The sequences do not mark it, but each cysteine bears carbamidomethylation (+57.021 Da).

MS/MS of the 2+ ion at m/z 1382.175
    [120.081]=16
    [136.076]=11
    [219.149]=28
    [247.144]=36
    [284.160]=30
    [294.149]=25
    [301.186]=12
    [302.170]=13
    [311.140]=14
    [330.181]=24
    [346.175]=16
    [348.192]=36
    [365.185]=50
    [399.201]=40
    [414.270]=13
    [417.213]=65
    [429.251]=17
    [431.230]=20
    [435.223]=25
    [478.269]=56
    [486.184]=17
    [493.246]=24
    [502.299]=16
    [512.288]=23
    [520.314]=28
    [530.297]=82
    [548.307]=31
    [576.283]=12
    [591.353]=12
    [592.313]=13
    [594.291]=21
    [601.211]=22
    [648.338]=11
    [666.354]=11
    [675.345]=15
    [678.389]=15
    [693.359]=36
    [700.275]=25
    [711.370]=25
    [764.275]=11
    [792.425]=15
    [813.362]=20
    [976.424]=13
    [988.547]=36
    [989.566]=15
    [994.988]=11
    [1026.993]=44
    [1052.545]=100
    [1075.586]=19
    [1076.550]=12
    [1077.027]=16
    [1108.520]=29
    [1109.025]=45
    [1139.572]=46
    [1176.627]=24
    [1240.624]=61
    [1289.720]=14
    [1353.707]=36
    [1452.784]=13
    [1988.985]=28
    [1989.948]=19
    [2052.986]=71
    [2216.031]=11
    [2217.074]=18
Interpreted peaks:
- 1052.545: y9
- 530.297: b5-H2O
- 2052.986: y19
- 417.213: b4-H2O
- 1240.624: y11
- 478.269: y4
- 365.185: y3
- 1139.572: y10
- 1109.025: y20 2+ 13C
- 1026.993: y19 2+
- 348.192: b3
- 988.547: y9-CH4SO
- 693.359: b6-H2O
- 1353.707: y12
- 247.144: b2
- 548.307: b5
- 284.160: internal TSI-H2O
- 1108.520: y20 2+
- 520.314: a5
- 219.149: a2
- 1988.985: y19-CH4SO
- 294.149: y2
- 435.223: b4
- 711.370: b6
- 330.181: b3-H2O
- 1176.627: y11-CH4SO
- 601.211: internal PSGEDD
- 486.184: internal PSGED
- 120.081: imm F
- 792.425: y7
- 678.389: y6
- 302.170: internal TSI
- 1452.784: y13
- 414.270: y4-CH4SO
- 301.186: y3-CH4SO
- 591.353: y5
- 2216.031: y20
- 136.076: imm Y
- 994.988: y19-CH4SO 2+
First choice: FVTSIYPSGEDDVITSPYNSILAM(+15.99)K
Reliability: secure, 99%
Molecular formula: C124H191N27O42S
Theoretical neutral mass: 2762.3361 Da
Share of listed intensity explained: 75%
Backbone bonds with an ion: 16 of 24
Taxon: Homo sapiens
Observed mass: 2762.335 Da
Residues the ladder does not order: F1-V2, P7-D12, P17-Y18, M24-K25

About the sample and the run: Sampled organism(s): Homo sapiens. Protein cleavage by trypsin. Precursors were fragmented using HCD.